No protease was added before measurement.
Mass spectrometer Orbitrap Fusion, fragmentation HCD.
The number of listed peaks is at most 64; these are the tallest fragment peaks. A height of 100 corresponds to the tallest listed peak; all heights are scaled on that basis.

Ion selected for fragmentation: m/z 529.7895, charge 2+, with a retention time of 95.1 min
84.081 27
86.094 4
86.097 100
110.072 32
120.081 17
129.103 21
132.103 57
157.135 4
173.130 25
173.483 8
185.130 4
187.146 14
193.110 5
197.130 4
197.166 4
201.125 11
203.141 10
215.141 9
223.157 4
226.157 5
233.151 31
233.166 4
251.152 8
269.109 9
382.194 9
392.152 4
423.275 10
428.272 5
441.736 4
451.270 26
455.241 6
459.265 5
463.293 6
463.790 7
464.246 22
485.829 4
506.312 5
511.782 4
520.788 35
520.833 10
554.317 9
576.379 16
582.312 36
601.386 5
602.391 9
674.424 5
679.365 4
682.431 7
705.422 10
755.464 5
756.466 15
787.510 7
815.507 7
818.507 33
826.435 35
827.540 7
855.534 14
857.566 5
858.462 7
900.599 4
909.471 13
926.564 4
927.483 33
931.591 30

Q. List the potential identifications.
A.
* SLLHMPFTI [very strong]

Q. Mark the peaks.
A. 86.097 [imm. L/I], 110.072 [imm. H], 120.081 [imm. F], 132.103 [y1], 173.130 [a2], 201.125 [b2], 215.141 [y2-H2O], 223.157 [internal-LH-CO], 233.151 [y2], 251.152 [internal-LH], 269.109 [internal-HM], 382.194 [internal-LHM], 423.275 [a4], 451.270 [b4], 455.241 [b8-H2O^2], 459.265 [y4-H2O], 464.246 [b8^2], 520.788 [prec-H2O^2], 554.317 [a5], 582.312 [b5], 679.365 [b6], 826.435 [b7], 858.462 [y7], 909.471 [b8-H2O], 927.483 [b8]

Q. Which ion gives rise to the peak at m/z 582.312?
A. The signal at m/z 582.312 is annotated b5: the first 5 residues (SLLHM), charge 1+.